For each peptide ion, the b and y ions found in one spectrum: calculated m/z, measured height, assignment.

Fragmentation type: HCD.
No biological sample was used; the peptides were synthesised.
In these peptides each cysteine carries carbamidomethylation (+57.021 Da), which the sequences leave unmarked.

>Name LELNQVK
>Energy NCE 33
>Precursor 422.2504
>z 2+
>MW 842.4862
#peak_mz	norm. int.	ion
147.113	190	y1
243.134	440	b2
246.181	180	y2
470.261	10	b4
488.283	380	y4
601.367	999	y5
730.409	599	y6

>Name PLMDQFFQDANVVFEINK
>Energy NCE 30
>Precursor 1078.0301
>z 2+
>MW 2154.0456
#peak_mz	norm. int.	ion
147.113	140	y1
211.144	999	b2
261.156	869	y2
374.240	380	y3
457.212	899	b4
503.282	420	y4
585.270	430	b5
650.351	829	y5
732.339	280	b6
749.419	500	y6
879.407	130	b7
962.531	270	y8
1033.568	320	y9
1148.595	300	y10
1276.653	150	y11
1307.573	240	b11
1406.641	130	b12
1423.722	440	y12
1570.790	140	y13

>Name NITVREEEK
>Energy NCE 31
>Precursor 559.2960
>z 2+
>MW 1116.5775
#peak_mz	norm. int.	ion
147.113	170	y1
228.134	130	b2
276.155	130	y2
329.182	40	b3
405.198	10	y3
445.733	110	y7(2+)
502.275	140	y8(2+)
534.241	20	y4
584.352	20	b5
690.342	60	y5
713.394	50	b6
789.410	140	y6
842.437	250	b7
890.458	999	y7
971.479	200	b8
1003.542	20	y8

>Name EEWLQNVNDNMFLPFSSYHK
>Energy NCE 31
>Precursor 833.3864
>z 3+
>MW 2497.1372
#peak_mz	norm. int.	ion
147.113	50	y1
259.092	170	b2
284.172	160	y2
433.214	210	y7(2+)
445.172	170	b3
447.235	60	y3
489.756	20	y8(2+)
534.267	60	y4
558.256	70	b4
621.299	160	y5
686.314	30	b5
768.367	110	y6
800.357	50	b6
849.901	10	y14(2+)
865.420	999	y7
899.426	50	b7
906.922	30	y15(2+)
970.952	20	y16(2+)
978.504	210	y8
1027.494	20	y17(2+)
1120.533	20	y18(2+)
1125.573	170	y9
1242.539	30	b10
1256.613	60	y10
1370.656	30	y11
1373.579	30	b11
1485.683	20	y12
1599.726	30	y13

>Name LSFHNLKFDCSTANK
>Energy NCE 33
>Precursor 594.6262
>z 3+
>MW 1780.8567
#peak_mz	norm. int.	ion
147.113	639	y1
201.123	509	b2
261.156	669	y2
300.150	30	b5(2+)
332.193	330	y3
340.655	40	y6(2+)
420.740	100	b7(2+)
433.241	250	y4
471.703	100	y8(2+)
485.251	270	b4
494.274	130	b8(2+)
520.273	380	y5
535.750	240	y9(2+)
551.788	220	b9(2+)
592.292	150	y10(2+)
599.294	669	b5
631.803	100	b10(2+)
649.314	559	y11(2+)
675.319	40	b11(2+)
680.303	689	y6
712.378	450	b6
717.843	999	y12(2+)
725.843	80	b12(2+)
761.361	60	b13(2+)
791.378	420	y13(2+)
795.330	649	y7
818.383	70	b14(2+)
834.894	719	y14(2+)
942.399	619	y8
987.541	40	b8
1070.494	210	y9
1102.568	50	b9
1183.578	130	y10
1262.599	20	b10
1297.620	140	y11
1349.631	10	b11

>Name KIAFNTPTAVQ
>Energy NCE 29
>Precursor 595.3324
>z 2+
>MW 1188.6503
#peak_mz	norm. int.	ion
147.076	999	y1
242.186	20	b2
246.145	280	y2
313.223	20	b3
317.182	10	y3
437.245	20	b8(2+)
460.292	20	b4
472.764	40	b9(2+)
515.282	90	y5
522.298	20	b10(2+)
574.335	30	b5
616.330	20	y6
675.382	100	b6
873.483	70	b8
944.520	380	b9
948.479	20	y9
1043.588	380	b10

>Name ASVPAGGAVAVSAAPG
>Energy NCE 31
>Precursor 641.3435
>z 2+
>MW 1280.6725
#peak_mz	norm. int.	ion
159.076	10	b2
173.092	999	y2
244.129	50	y3
258.145	20	b3
540.278	10	b7
611.315	20	b8
710.383	50	b9
781.420	70	b10
880.489	20	b11

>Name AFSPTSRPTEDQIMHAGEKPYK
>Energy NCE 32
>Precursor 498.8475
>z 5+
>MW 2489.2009
#peak_mz	norm. int.	ion
147.113	460	y1
204.118	70	y3(2+)
219.113	629	b2
268.166	50	y4(2+)
306.145	120	b3
310.176	120	y2
354.180	50	y9(3+)
396.716	70	y7(2+)
403.198	30	b4
407.229	410	y3
465.246	490	y8(2+)
473.243	30	b9(2+)
530.766	280	y9(2+)
535.324	110	y4
587.308	130	y10(2+)
633.984	30	y16(3+)
651.337	110	y11(2+)
662.995	330	y17(3+)
696.677	999	y18(3+)
708.851	60	y12(2+)
721.388	270	y6
729.028	240	y19(3+)
758.039	50	y20(3+)
773.372	90	y13(2+)
792.425	340	y7
872.422	40	y15(2+)
929.484	220	y8
1060.524	90	y9

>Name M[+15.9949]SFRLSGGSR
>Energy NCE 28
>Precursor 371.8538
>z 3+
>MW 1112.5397
#peak_mz	norm. int.	ion
160.090	30	y3(2+)
175.119	90	y1
188.601	50	y4(2+)
232.117	50	y5(2+)
235.075	30	b2
262.151	90	y2
269.626	30	b4(2+)
319.172	210	y3
326.168	20	b5(2+)
366.709	360	y7(2+)
376.194	709	y4
440.243	859	y8(2+)
463.226	390	y5
483.759	999	y9(2+)
538.244	30	b4
576.310	130	y6

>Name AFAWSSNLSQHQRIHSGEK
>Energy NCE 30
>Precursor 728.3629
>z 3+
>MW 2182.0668
#peak_mz	norm. int.	ion
147.113	20	y1
219.113	480	b2
290.150	210	b3
333.177	60	y3
420.209	130	y4
476.229	20	b4
546.289	20	y9(2+)
557.268	70	y5
610.318	10	y10(2+)
653.834	90	y11(2+)
670.352	20	y6
710.376	70	y12(2+)
767.398	90	y13(2+)
810.914	350	y14(2+)
826.453	60	y7
854.430	999	y15(2+)
947.469	599	y16(2+)
954.512	60	y8
982.988	589	y17(2+)
1091.570	60	y9
1306.661	40	y11

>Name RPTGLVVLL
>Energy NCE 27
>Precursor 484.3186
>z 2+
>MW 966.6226
#peak_mz	norm. int.	ion
132.102	110	y1
245.186	240	y2
312.695	40	b6(2+)
362.229	110	b7(2+)
418.771	40	b8(2+)
525.314	50	b5
624.383	420	b6
723.451	999	b7
836.535	260	b8